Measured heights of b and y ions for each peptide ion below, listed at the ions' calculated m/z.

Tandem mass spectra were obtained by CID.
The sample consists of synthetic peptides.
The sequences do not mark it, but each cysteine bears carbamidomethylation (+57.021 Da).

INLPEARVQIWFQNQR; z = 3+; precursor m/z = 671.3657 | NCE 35
1467.811 1 <b_12>
1374.739 1 <y_10>
1218.638 1 <y_9>
1134.663 1 <b_10>
1119.569 1 <y_8>
1021.579 1 <b_9>
991.511 2 <y_7>
950.003 6 <y_15(2+)>
919.489 1 <b_15(2+)>
893.520 25 <b_8>
892.981 25 <y_14(2+)>
878.427 7 <y_6>
855.460 2 <b_14(2+)>
836.439 100 <y_13(2+)>
798.438 2 <b_13(2+)>
794.452 2 <b_7>
787.913 4 <y_12(2+)>
734.409 4 <b_12(2+)>
723.392 3 <y_11(2+)>
692.347 6 <y_5>
687.873 3 <y_10(2+)>
660.875 5 <b_11(2+)>
638.351 6 <b_6>
609.823 1 <y_9(2+)>
567.835 6 <b_10(2+)>
567.314 1 <b_5>
560.288 1 <y_8(2+)>
545.279 4 <y_4>
511.293 3 <b_9(2+)>
496.259 1 <y_7(2+)>
447.264 1 <b_8(2+)>
439.717 2 <y_6(2+)>
438.271 1 <b_4>
417.220 2 <y_3>
346.677 1 <y_5(2+)>
341.218 6 <b_3>
303.178 1 <y_2>
273.143 1 <y_4(2+)>
228.134 7 <b_2>
209.114 1 <y_3(2+)>

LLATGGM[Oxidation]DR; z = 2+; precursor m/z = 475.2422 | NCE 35
836.393 2 <y_8>
775.365 1 <b_8>
723.309 100 <y_7>
660.339 1 <b_7>
652.272 37 <y_6>
551.224 34 <y_5>
513.303 1 <b_6>
494.203 9 <y_4>
456.282 4 <b_5>
437.181 1 <y_3>
418.700 3 <y_8(2+)>
399.260 12 <b_4>
362.158 12 <y_7(2+)>
326.640 1 <y_6(2+)>
298.213 13 <b_3>
290.146 1 <y_2>
276.116 1 <y_5(2+)>
227.175 37 <b_2>
175.119 1 <y_1>

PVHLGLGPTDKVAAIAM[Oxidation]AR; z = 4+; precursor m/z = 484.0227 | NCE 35
987.526 1 <b_10>
946.550 1 <y_9>
872.499 1 <b_9>
868.977 1 <y_17(2+)>
844.464 1 <b_17(2+)>
818.455 2 <y_8>
800.448 1 <y_16(2+)>
771.451 3 <b_8>
770.946 2 <b_16(2+)>
743.906 2 <y_15(2+)>
735.427 18 <b_15(2+)>
719.387 7 <y_7>
715.395 5 <y_14(2+)>
678.885 100 <b_14(2+)>
674.398 20 <b_7>
658.853 26 <y_13(2+)>
648.350 12 <y_6>
643.367 18 <b_13(2+)>
630.342 43 <y_12(2+)>
617.377 19 <b_6>
607.848 10 <b_12(2+)>
586.991 7 <b_18(3+)>
581.816 13 <y_11(2+)>
579.654 7 <y_17(3+)>
577.313 21 <y_5>
563.312 5 <b_17(3+)>
558.314 12 <b_11(2+)>
533.968 3 <y_16(3+)>
531.292 7 <y_10(2+)>
514.300 6 <b_16(3+)>
504.293 12 <b_5>
496.273 1 <y_15(3+)>
494.267 3 <b_10(2+)>
490.621 4 <b_15(3+)>
473.779 4 <y_9(2+)>
464.229 83 <y_4>
452.926 28 <b_14(3+)>
447.271 14 <b_4>
439.571 14 <y_13(3+)>
436.753 4 <b_9(2+)>
429.247 12 <b_13(3+)>
420.564 26 <y_12(3+)>
409.731 3 <y_8(2+)>
405.568 3 <b_12(3+)>
393.191 22 <y_3>
388.213 3 <y_11(3+)>
386.229 3 <b_8(2+)>
372.545 2 <b_11(3+)>
360.197 4 <y_7(2+)>
354.531 2 <y_10(3+)>
337.703 15 <b_7(2+)>
334.187 3 <b_3>
324.679 6 <y_6(2+)>
316.188 1 <y_9(3+)>
309.192 7 <b_6(2+)>
289.160 13 <y_5(2+)>
252.650 4 <b_5(2+)>
246.156 5 <y_2>
232.618 7 <y_4(2+)>
224.139 1 <b_4(2+)>
197.128 2 <b_2>
197.099 2 <y_3(2+)>
175.119 1 <y_1>

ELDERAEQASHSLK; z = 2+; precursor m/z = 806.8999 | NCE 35
1483.750 1 <y_13>
1466.687 1 <b_13>
1370.666 1 <y_12>
1353.603 4 <b_12>
1266.571 13 <b_11>
1255.639 1 <y_11>
1129.512 17 <b_10>
1126.596 1 <y_10>
1042.480 14 <b_9>
971.443 10 <b_8>
970.495 6 <y_9>
899.458 2 <y_8>
843.384 13 <b_7>
770.416 10 <y_7>
742.379 31 <y_13(2+)>
733.847 28 <b_13(2+)>
714.342 3 <b_6>
685.837 7 <y_12(2+)>
677.305 31 <b_12(2+)>
643.305 6 <b_5>
642.357 8 <y_6>
633.789 19 <b_11(2+)>
628.323 100 <y_11(2+)>
571.320 9 <y_5>
565.260 2 <b_10(2+)>
563.802 13 <y_10(2+)>
521.744 1 <b_9(2+)>
487.203 1 <b_4>
486.225 2 <b_8(2+)>
484.288 5 <y_4>
450.233 1 <y_8(2+)>
422.196 1 <b_7(2+)>
358.161 1 <b_3>
347.229 9 <y_3>
260.197 2 <y_2>
243.134 1 <b_2>

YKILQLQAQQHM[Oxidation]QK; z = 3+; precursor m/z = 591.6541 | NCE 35
1351.748 1 <b_11>
1255.621 1 <y_10>
1214.689 1 <b_10>
1127.563 2 <y_9>
1086.631 1 <b_9>
1014.479 3 <y_8>
958.572 2 <b_8>
887.535 8 <b_7>
886.420 9 <y_7>
815.383 8 <y_6>
813.925 8 <b_13(2+)>
805.446 11 <y_13(2+)>
759.476 5 <b_6>
749.895 3 <b_12(2+)>
687.324 7 <y_5>
684.856 100 <y_11(2+)>
676.378 7 <b_11(2+)>
646.392 5 <b_5>
628.314 17 <y_10(2+)>
607.848 1 <b_10(2+)>
564.285 12 <y_9(2+)>
559.266 12 <y_4>
518.334 9 <b_4>
507.743 3 <y_8(2+)>
479.790 1 <b_8(2+)>
444.271 7 <b_7(2+)>
422.207 7 <y_3>
408.195 1 <y_6(2+)>
405.250 19 <b_3>
380.242 1 <b_6(2+)>
344.166 1 <y_5(2+)>
323.700 1 <b_5(2+)>
292.166 32 <b_2>
280.136 1 <y_4(2+)>
275.171 7 <y_2>
259.670 1 <b_4(2+)>
211.607 1 <y_3(2+)>
203.128 1 <b_3(2+)>

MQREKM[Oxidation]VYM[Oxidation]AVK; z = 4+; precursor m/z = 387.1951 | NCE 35
919.449 1 <b_7>
873.421 1 <y_7>
820.380 1 <b_6>
726.385 1 <y_6>
673.345 1 <b_5>
650.796 22 <b_10(2+)>
627.317 5 <y_5>
615.277 14 <b_9(2+)>
565.783 2 <y_9(2+)>
545.250 3 <b_4>
541.760 26 <b_8(2+)>
501.262 7 <y_8(2+)>
472.244 92 <y_11(3+)>
467.223 36 <b_11(3+)>
464.254 100 <y_4>
460.228 47 <b_7(2+)>
437.214 2 <y_7(2+)>
434.200 9 <b_10(3+)>
429.558 28 <y_10(3+)>
416.207 4 <b_3>
410.694 48 <b_6(2+)>
410.521 48 <b_9(3+)>
377.524 26 <y_9(3+)>
363.696 5 <y_6(2+)>
361.509 54 <b_8(3+)>
337.176 10 <b_5(2+)>
317.218 93 <y_3>
314.162 7 <y_5(2+)>
307.154 4 <b_7(3+)>
274.132 1 <b_6(3+)>
273.129 2 <b_4(2+)>
260.106 4 <b_2>
246.181 13 <y_2>
232.631 6 <y_4(2+)>
225.120 1 <b_5(3+)>
208.607 1 <b_3(2+)>
159.113 3 <y_3(2+)>
147.113 17 <y_1>
123.594 1 <y_2(2+)>